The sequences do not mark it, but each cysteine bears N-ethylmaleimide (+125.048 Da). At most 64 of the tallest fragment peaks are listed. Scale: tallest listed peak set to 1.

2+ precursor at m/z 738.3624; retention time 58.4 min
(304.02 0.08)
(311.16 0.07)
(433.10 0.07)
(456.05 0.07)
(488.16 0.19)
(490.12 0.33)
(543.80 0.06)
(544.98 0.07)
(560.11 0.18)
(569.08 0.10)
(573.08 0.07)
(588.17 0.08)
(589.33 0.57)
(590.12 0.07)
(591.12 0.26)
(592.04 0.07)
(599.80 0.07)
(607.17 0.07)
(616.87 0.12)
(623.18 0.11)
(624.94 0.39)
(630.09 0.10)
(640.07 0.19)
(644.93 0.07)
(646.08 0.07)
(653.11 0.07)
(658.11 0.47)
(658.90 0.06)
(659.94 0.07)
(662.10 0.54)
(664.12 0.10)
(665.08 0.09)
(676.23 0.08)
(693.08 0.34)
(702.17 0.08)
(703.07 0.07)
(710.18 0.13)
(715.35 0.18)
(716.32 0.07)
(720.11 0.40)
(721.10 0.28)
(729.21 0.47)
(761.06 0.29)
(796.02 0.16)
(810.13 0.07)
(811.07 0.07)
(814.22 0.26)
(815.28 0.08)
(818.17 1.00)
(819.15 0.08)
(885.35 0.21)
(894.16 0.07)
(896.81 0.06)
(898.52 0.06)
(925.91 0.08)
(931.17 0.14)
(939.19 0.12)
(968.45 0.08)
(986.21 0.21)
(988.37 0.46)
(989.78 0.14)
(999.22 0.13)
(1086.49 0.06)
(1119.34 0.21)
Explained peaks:
304.02  y2
433.10  y3
488.16  b5
490.12  y4
544.98  b6
560.11  y11^2
573.08  y5-H2O
591.12  y5
592.04  y5 13C
616.87  y12^2
640.07  b7-H2O
658.11  b7
662.10  y6
715.35  b8
716.32  b8 13C
729.21  precursor-H2O^2
761.06  y7
814.22  b9
815.28  b9 13C
818.17  y8
819.15  y8 13C
885.35  b10
931.17  y9
968.45  b11-H2O
986.21  b11
988.37  y10
1119.34  y11
First choice: GDALMGIGVATGEER 99%
Calculated monoisotopic mass: 1474.7086 Da
Cleavages seen: 11 of 14
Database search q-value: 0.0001

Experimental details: Enzyme: trypsin. Mass spectrometer: Orbitrap Fusion Lumos. Fragmentation method: CID. Expect fragment mass errors of up to 0.5 m/z.